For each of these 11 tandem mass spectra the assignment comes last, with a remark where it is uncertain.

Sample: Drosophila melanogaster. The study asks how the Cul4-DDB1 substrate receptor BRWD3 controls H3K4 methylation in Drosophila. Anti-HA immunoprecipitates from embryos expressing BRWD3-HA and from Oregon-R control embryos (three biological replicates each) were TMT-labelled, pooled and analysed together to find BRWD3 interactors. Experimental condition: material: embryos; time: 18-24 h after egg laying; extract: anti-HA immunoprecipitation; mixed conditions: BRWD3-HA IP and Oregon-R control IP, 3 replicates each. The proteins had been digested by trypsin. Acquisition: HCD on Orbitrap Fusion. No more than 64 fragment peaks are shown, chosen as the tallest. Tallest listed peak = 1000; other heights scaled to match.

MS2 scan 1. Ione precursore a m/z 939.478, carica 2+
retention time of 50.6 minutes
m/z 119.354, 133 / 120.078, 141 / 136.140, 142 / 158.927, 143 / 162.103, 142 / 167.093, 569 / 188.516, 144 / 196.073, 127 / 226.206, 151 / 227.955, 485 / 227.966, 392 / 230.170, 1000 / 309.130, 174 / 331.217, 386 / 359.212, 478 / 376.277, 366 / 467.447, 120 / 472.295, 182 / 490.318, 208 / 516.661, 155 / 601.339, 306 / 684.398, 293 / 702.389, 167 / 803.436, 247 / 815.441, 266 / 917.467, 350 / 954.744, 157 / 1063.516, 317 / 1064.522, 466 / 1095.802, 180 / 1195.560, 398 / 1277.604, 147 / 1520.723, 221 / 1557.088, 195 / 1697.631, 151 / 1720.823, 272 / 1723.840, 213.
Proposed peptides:
1. (+229.16)-EIETTMEMH(+57.02)NK(+229.16) [0.75]
2. another sequence or form [0.25]
Fragment assignments: 230.17 [intact tag], 359.21 [b1], 331.22 [a1], 376.28 [y1], 1063.52 [b7], 601.34 [b3], 684.40 [y3], 815.44 [y4], 803.44 [b5], 490.32 [y2], 472.30 [b2], 702.39 [b4], 1277.60 [y8]

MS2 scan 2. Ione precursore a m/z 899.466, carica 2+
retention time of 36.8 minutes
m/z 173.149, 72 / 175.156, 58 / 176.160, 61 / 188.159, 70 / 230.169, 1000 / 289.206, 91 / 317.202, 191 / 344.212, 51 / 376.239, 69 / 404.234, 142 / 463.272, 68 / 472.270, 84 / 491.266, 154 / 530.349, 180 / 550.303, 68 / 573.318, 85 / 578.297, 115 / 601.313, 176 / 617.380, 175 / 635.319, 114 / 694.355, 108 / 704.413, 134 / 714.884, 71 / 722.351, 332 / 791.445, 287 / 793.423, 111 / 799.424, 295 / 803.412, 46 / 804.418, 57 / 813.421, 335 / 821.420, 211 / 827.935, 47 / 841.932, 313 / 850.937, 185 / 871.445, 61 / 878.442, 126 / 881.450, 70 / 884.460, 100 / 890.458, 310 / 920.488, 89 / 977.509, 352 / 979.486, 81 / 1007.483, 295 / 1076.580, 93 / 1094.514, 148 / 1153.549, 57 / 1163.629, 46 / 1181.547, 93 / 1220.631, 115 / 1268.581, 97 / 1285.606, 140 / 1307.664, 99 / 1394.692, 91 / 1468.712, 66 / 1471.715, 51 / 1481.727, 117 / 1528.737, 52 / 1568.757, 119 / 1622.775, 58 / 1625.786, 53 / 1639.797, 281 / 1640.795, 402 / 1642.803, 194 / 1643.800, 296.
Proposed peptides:
1. (+229.16)-SSSSGSVGESSSK(+229.16)GP [0.99]
Fragment assignments: 230.17 [intact tag], 977.51 [y8], 813.42 [b13++], 722.35 [b6], 841.93 [b14++], 890.46 [p-H2O++], 1007.48 [b9], 791.45 [y6], 821.42 [b7], 317.20 [b1], 530.35 [y3], 617.38 [y4], 491.27 [b3], 1094.51 [b10], 404.23 [b2], 704.41 [y5], 878.44 [b8], 1481.73 [y14], 578.30 [b4], 1220.63 [y11], 635.32 [b5], 793.42 [a7], 694.36 [a6], 1307.66 [y12], 1268.58 [b12], 1181.55 [b11], 1076.58 [y9], 1394.69 [y13], 289.21 [a1], 920.49 [y7], 979.49 [a9], 376.24 [a2], 463.27 [a3], 550.30 [a4], 804.42 [b13-H2O++], 1153.55 [a11], 803.41 [b7-H2O]

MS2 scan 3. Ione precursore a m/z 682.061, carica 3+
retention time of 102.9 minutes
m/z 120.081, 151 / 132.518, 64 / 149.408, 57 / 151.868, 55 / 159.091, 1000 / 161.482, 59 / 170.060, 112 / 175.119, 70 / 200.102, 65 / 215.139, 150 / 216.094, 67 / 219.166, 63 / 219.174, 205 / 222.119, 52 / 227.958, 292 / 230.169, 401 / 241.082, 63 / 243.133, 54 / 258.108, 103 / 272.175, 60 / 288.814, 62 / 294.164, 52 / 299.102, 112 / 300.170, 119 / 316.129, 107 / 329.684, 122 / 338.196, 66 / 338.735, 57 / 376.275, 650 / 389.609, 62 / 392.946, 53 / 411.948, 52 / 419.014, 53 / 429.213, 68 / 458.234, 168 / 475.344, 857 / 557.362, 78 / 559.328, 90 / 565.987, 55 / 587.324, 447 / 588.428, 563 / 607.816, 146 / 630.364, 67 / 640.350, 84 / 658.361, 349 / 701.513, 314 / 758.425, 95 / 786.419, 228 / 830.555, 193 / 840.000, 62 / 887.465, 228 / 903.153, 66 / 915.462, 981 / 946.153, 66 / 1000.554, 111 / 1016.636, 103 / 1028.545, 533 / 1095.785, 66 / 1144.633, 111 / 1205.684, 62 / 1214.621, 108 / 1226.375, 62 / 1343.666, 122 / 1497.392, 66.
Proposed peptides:
1. (+229.16)-EK(+100.02)AQELWELIVK(+229.16) [0.90]
Fragment assignments: 159.09 [W immonium], 915.46 [b5], 475.34 [y2], 376.28 [y1], 588.43 [y3], 1028.55 [b6], 587.32 [b2], 230.17 [intact tag], 658.36 [b3], 701.51 [y4], 887.47 [a5], 786.42 [b4], 830.56 [y5], 458.23 [b5++], 215.14 [int(EL-CO)], 607.82 [b7++], 1343.67 [b8], 329.68 [b3++], 300.17 [int(LW)], 1000.55 [a6], 1214.62 [b7], 316.13 [int(WE)], 1016.64 [y6], 258.11 [int(QE)], 758.43 [a4], 559.33 [a2], 640.35 [b3-H2O], 429.21 [int(ELW)], 630.36 [a3], 200.10 [int(AQ)], 272.18 [int(LW-CO)], 243.13 [int(EL)], 294.16 [b2++]

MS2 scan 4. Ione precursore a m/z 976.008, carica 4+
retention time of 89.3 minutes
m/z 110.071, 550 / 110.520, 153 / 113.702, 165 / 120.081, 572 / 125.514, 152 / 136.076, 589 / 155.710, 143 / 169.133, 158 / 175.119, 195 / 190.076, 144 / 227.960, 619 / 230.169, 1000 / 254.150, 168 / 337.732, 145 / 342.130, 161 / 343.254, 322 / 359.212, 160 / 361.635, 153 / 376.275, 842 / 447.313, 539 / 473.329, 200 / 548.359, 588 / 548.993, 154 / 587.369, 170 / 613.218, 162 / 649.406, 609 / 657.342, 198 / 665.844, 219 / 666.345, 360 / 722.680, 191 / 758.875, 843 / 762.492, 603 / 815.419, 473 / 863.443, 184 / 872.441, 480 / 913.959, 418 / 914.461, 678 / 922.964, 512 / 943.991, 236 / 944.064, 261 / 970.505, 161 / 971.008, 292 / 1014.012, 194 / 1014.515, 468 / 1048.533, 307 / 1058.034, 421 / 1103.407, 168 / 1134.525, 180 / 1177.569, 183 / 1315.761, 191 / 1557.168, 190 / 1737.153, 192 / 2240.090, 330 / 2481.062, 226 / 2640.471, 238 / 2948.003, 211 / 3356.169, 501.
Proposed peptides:
1. (+229.16)-ELVETFTGHSGEINTISSVASTDGTEFVLTTAK(+229.16) isolated at M+1 [0.90]
Fragment assignments: 230.17 [intact tag], 758.88 [b12++], 376.28 [y1], 914.46 [b15-H2O++ isotope], 649.41 [y4], 762.49 [y5], 548.36 [y3], 120.08 [F immonium], 110.07 [H immonium], 447.31 [y2], 922.96 [b15++], 872.44 [b14++], 815.42 [b13++], 1014.52 [b17-NH3++], 913.96 [b15-H2O++], 666.35 [b10++ isotope], 971.01 [b16-H2O++ isotope], 665.84 [b10++], 1014.01 [b17-H2O++], 863.44 [b14-H2O++], 970.51 [b16-H2O++], 359.21 [b1]

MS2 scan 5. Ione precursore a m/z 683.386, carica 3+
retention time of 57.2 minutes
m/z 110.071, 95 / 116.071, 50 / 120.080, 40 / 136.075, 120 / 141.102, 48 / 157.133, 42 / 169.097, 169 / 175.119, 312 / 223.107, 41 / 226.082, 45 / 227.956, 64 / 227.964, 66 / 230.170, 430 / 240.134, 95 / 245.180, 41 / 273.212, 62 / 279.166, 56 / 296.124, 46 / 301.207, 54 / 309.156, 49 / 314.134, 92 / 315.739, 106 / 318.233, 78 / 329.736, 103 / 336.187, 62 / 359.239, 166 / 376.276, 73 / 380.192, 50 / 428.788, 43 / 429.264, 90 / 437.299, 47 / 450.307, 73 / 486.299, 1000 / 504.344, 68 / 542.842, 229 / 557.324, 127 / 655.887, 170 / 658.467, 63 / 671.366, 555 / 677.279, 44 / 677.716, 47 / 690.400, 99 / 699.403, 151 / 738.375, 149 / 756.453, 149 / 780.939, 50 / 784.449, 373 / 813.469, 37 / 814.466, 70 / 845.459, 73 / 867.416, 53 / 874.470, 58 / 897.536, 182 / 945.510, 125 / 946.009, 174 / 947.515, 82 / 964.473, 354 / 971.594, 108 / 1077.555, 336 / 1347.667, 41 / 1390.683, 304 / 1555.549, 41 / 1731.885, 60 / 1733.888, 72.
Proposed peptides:
1. (+229.16)-AK(+229.16)PTDLPESYEAIR [0.99]
Fragment assignments: 486.30 [b5++], 230.17 [intact tag], 964.47 [y8], 1077.56 [y9], 175.12 [y1], 1390.68 [y12], 542.84 [b6++], 655.89 [b8++], 359.24 [y3], 699.40 [b9++], 738.38 [y6], 136.08 [Y immonium], 971.59 [b5], 329.74 [b2++], 690.40 [b9-H2O++], 314.13 [int(PTD)], 845.46 [b11++], 658.47 [b2], 273.21 [a1], 874.47 [y13++], 301.21 [b1], 867.42 [y7], 780.94 [b10++], 677.72 [p-NH3+++], 296.12 [int(PTD-H2O)], 677.28 [int(PESYEA)], 428.79 [b4++]

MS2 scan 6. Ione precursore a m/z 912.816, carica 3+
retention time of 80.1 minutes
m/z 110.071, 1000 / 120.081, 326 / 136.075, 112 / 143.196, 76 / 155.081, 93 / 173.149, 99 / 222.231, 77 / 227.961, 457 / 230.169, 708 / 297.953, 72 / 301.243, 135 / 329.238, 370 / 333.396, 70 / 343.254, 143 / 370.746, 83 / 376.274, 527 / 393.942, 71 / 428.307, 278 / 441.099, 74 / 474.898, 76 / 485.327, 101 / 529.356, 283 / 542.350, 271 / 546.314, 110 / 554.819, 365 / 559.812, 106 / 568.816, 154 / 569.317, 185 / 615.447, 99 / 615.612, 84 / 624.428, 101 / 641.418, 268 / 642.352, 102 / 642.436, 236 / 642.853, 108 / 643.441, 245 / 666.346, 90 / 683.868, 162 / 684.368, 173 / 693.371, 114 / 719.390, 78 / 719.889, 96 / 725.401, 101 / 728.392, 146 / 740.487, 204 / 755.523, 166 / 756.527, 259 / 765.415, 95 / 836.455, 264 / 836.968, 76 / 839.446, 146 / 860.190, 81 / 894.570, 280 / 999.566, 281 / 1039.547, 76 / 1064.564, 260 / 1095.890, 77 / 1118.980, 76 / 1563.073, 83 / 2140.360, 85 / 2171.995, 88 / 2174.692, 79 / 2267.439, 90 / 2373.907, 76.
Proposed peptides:
1. (+229.16)-LAQVVGDSHFTAELAQNSFDK(+229.16) isolated at M+1 [0.90]
2. (+229.16)-LAQVVGDSHFTAELAQ(+0.98)NSFDK(+229.16) [0.10]
Fragment assignments under the best match: 110.07 [H immonium], 230.17 [intact tag], 376.27 [y1], 120.08 [F immonium], 999.57 [b8], 542.35 [b3], 641.42 [b4], 740.49 [b5], 569.32 [b9++ isotope], 684.37 [b11-H2O++ isotope], 683.87 [b11-H2O++], 568.82 [b9++], 839.45 [y5], 728.39 [b12++], 343.25 [b1], 642.85 [b10++ isotope], 559.81 [b9-H2O++], 642.35 [b10++], 725.40 [y4], 719.89 [b12-H2O++ isotope], 719.39 [b12-H2O++]

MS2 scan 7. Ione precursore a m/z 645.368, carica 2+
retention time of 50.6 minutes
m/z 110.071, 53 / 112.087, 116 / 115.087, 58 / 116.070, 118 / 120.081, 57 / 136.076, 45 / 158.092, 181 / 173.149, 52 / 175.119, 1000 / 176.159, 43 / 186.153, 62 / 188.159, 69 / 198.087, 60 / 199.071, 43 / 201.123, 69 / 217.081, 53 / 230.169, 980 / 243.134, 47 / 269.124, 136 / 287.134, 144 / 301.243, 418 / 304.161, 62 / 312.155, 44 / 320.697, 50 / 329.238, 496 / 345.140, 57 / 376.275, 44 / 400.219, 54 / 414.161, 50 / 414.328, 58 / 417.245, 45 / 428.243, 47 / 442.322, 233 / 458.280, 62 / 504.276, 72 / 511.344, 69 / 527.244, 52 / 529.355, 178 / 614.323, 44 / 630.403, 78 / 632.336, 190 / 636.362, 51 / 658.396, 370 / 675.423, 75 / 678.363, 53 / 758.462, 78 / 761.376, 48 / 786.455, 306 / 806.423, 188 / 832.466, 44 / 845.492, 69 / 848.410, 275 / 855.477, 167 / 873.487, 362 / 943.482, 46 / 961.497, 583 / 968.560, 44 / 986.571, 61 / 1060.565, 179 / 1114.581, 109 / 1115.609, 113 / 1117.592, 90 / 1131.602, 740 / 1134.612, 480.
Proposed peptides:
1. (+229.16)-VISQ(+0.98)QSLER [0.99]
Fragment assignments: 175.12 [y1], 230.17 [intact tag], 961.50 [y8], 329.24 [b1], 301.24 [a1], 658.40 [b4], 873.49 [b6], 786.46 [b5], 848.41 [y7], 442.32 [b2], 632.34 [y5], 158.09 [y1-NH3], 529.36 [b3], 855.48 [b6-H2O], 287.13 [y2-NH3], 112.09 [R-NH3 immonium], 1115.61 [b8], 758.46 [a5], 630.40 [a4], 504.28 [y4], 511.34 [b3-H2O], 201.12 [int(IS)], 845.49 [a6], 304.16 [y2], 986.57 [b7], 414.33 [a2], 345.14 [int(SQ(+0.98)Q)], 400.22 [y3-NH3], 217.08 [int(SQ(+0.98))], 636.36 [p-H2O++], 761.38 [y6], 243.13 [int(LE)], 943.48 [y8-H2O], 417.25 [y3], 614.32 [y5-H2O], 968.56 [b7-H2O], 199.07 [int(SQ(+0.98)-H2O)]

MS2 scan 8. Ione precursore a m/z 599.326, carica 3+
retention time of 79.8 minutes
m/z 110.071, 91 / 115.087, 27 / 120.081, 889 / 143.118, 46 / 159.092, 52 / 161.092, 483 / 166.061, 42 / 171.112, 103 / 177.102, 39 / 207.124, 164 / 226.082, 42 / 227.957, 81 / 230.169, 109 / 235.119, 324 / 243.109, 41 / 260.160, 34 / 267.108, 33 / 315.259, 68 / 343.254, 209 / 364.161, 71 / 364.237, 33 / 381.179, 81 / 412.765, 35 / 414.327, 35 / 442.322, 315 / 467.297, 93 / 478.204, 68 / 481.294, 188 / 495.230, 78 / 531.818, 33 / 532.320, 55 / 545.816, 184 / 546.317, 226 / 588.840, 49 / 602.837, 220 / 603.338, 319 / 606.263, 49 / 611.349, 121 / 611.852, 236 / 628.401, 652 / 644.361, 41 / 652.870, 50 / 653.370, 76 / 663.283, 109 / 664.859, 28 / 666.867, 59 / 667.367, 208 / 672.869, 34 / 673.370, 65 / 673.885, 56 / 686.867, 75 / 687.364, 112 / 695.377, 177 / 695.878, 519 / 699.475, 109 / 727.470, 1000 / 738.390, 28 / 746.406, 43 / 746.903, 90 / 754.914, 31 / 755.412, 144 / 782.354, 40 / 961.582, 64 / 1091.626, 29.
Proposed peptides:
1. (+229.16)-LVWVPHENQGFVAA [0.99]
Fragment assignments: 727.47 [b4], 120.08 [F immonium], 628.40 [b3], 161.09 [y2], 235.12 [int(PH)], 603.34 [b8++ isotope], 442.32 [b2], 546.32 [b7++ isotope], 602.84 [b8++], 343.25 [b1], 481.29 [b6++], 545.82 [b7++], 695.38 [b10++], 207.12 [int(PH-CO)], 687.36 [b10-NH3++ isotope], 230.17 [intact tag], 663.28 [int(PHENQG)], 699.48 [a4], 171.11 [int(VA)], 110.07 [H immonium], 686.87 [b10-NH3++], 364.16 [int(PHE)], 478.20 [int(PHEN)], 315.26 [a1], 961.58 [b6], 666.87 [b9++], 159.09 [W immonium], 606.26 [int(PHENQ)], 143.12 [int(VA-CO)], 243.11 [int(NQ)], 414.33 [a2], 260.16 [y3], 267.11 [int(HE)]

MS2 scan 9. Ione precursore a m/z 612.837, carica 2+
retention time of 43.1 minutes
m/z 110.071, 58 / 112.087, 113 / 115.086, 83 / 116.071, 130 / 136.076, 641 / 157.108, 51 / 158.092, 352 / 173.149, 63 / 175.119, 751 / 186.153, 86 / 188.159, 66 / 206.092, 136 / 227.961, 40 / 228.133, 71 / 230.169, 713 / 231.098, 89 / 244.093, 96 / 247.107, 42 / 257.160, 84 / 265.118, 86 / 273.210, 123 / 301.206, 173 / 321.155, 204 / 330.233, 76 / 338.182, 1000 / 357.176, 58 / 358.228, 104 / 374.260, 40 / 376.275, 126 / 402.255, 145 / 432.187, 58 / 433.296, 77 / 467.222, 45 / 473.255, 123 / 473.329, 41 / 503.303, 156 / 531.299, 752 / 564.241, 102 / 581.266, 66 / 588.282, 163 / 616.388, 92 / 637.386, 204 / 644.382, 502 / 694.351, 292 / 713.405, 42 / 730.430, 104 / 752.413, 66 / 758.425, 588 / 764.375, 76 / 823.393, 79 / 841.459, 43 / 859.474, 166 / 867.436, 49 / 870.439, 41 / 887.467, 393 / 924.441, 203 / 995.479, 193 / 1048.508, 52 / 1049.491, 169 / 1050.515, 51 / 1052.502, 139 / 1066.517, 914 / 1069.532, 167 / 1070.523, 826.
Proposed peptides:
1. (+229.16)-QN(+0.98)DGFGK(+229.16) [0.70]
2. another sequence or form [0.30]
Fragment assignments: 230.17 [intact tag], 637.39 [y4], 588.28 [b3], 376.28 [y1], 473.26 [b2], 358.23 [b1], 433.30 [y2], 330.23 [a1], 752.41 [y5], 867.44 [y6]

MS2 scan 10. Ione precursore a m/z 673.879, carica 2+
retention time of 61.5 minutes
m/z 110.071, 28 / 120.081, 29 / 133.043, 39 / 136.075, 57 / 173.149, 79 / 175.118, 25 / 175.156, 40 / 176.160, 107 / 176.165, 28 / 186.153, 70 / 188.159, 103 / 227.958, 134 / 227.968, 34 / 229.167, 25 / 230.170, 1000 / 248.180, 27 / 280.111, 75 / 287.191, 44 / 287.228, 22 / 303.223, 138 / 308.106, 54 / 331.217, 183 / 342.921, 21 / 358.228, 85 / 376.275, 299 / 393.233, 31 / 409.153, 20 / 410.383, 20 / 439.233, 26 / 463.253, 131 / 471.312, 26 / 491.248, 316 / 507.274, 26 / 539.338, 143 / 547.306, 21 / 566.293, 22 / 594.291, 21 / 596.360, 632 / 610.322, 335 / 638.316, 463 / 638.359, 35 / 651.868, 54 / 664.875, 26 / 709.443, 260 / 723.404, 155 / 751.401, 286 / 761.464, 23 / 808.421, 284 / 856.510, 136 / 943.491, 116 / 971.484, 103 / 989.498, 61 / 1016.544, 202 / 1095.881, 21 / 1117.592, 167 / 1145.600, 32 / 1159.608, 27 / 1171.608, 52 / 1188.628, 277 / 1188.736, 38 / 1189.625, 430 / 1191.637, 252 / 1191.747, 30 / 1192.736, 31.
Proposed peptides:
1. (+229.16)-TC(+57.02)FIGYK(+229.16) [0.99]
Fragment assignments: 230.17 [intact tag], 596.36 [y3], 638.32 [b3], 610.32 [a3], 491.25 [b2], 376.28 [y1], 751.40 [b4], 808.42 [b5], 709.44 [y4], 1016.54 [y6], 331.22 [b1], 723.40 [a4], 539.34 [y2], 303.22 [a1], 856.51 [y5], 463.25 [a2], 943.49 [a6], 971.48 [b6], 280.11 [int(C(+57.02)F-CO)], 136.08 [Y immonium], 308.11 [int(C(+57.02)F)], 133.04 [C(cam) immonium], 120.08 [F immonium], 664.88 [p-H2O++]

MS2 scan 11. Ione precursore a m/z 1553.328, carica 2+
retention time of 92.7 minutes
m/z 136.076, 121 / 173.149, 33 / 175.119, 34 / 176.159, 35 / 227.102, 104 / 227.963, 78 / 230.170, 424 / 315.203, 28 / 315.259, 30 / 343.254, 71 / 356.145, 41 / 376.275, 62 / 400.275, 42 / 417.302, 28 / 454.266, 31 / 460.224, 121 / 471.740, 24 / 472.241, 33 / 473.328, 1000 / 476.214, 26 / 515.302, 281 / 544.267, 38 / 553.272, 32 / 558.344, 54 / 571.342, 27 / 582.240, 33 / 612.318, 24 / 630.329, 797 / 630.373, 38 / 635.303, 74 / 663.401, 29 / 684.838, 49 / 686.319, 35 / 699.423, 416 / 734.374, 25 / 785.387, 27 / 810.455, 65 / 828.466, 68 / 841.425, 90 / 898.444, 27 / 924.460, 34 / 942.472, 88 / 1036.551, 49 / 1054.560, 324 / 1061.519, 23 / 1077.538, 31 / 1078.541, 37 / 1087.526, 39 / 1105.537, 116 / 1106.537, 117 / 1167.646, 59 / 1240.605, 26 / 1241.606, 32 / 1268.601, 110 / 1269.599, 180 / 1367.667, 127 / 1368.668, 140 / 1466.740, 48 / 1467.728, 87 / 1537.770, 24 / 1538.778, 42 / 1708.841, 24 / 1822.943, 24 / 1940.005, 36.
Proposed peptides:
1. (+229.16)-LGDDPNTYYVVATSLVIPEEPEPK(+229.16) isolated at M+1 [0.99]
Fragment assignments: 473.33 [y2], 630.33 [b4], 230.17 [intact tag], 699.42 [y4], 1054.56 [y7], 515.30 [b3], 1269.60 [b9 isotope], 1368.67 [b10 isotope], 1367.67 [b10], 136.08 [Y immonium], 1106.54 [b8 isotope], 1105.54 [b8], 1268.60 [b9], 227.10 [int(PE)], 841.43 [b6], 942.47 [b7], 343.25 [b1], 828.47 [y5], 810.46 [y5-H2O], 376.28 [y1], 1167.65 [y8], 1036.55 [y7-H2O], 1466.74 [b11], 1538.78 [b12 isotope], 400.28 [b2], 356.15 [int(PEE)], 1087.53 [b8-H2O], 1078.54 [a8 isotope], 924.46 [b7-H2O], 582.24 [int(PEEPE)], 1241.61 [a9 isotope], 1077.54 [a8], 315.26 [a1], 476.21 [int(PNTY)], 1240.61 [a9], 612.32 [b4-H2O], 1537.77 [b12]